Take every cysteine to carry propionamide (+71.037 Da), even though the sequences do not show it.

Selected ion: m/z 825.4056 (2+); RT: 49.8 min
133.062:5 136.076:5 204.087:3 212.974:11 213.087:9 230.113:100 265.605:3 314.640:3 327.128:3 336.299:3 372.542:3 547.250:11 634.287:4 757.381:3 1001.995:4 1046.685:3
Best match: VLTESTGSIQSPGYPN
Match probability: 90%
Elemental formula: C71H112N18O27 | Calculated monoisotopic mass: 1648.7944 Da | Error: +1.3 ppm | Explained intensity: 80% | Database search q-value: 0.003 | Source protein: Cubilin (CUBN, F1MKV7) | Protein positions: 931-946 | Protein's organism: Bos taurus | Precursor neutral mass: 1648.797 Da | Residues the ladder does not order: V1-Q10, P12-Y14
Assignments:
133.062 5 y1
136.076 5 imm(Y)
204.087 3 ?
212.974 11 ?
213.087 9 y2-NH3
230.113 100 y2
265.605 3 ?
314.640 3 ?
327.128 3 ?
336.299 3 ?
372.542 3 ?
547.250 11 y5
634.287 4 y6
757.381 3 b8-H2O
1001.995 4 ?
1046.685 3 ?

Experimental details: The analysed material came from Bos taurus. The sample: strain: German Holstein; material: kidney cortex and medulla; medium: total mixed ration, 15% crude protein. The peptides result from digestion with trypsin. The mass spectrometer used for acquisition was Q Exactive HF.